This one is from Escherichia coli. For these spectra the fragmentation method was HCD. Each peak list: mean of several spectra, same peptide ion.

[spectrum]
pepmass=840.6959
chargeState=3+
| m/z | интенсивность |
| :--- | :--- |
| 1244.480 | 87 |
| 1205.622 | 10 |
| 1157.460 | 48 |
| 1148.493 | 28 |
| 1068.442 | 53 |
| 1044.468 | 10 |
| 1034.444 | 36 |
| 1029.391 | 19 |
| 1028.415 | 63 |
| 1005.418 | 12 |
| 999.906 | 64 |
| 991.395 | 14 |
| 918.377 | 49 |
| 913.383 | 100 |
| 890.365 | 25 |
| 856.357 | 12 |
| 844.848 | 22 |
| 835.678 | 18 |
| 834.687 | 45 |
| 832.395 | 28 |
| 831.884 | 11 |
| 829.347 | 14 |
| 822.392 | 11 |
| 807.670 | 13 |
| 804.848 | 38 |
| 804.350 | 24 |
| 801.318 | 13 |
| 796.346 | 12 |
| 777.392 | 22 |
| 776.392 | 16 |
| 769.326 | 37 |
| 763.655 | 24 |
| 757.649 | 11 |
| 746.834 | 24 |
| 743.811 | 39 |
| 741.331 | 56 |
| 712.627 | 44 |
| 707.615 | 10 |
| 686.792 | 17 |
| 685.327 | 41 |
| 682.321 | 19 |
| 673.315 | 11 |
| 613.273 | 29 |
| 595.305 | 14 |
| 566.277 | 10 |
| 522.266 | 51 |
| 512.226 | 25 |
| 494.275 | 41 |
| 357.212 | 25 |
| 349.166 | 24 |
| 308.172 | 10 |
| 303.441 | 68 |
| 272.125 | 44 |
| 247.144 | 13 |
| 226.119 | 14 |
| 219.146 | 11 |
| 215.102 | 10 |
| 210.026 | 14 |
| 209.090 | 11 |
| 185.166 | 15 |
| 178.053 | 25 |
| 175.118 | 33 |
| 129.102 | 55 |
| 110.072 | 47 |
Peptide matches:
* VDGLHYFSDNKSEDGDQTYM(carb)R, probability 99%
Modifications: carbamylation on M20
Elemental formula: C106H154N30O40S
Backbone bonds with an ion: 20 of 20
Fragment matches: y1 (175.118), y2 (349.166), y3 (512.226), y4 (613.273), y5 (741.331), y6 (856.357), y7 (913.383), y8 (1028.415), y9 (1157.460), y10 (1244.480), y11 2+ (686.792), y12 2+ (743.811), y13 2+ (801.318), y14 2+ (844.848), y15 2+ (918.377), y16 2+ (999.906), y17 2+ (1068.442), y19 3+ (769.326), y20 3+ (807.670), b2 (215.102), b3 (272.125), b5 (522.266), b6 (685.327), b7 (832.395), b9 (1034.444), b10 (1148.493), b12 2+ (682.321), b13 2+ (746.834), b14 2+ (804.350), b16 2+ (890.365), y16-NH3 2+ (991.395), b12-H2O 2+ (673.315), a5 (494.275), prec-H2O 3+ (834.687), internal GLH (308.172), imm H (110.072), b14 2+ M+1 (804.848)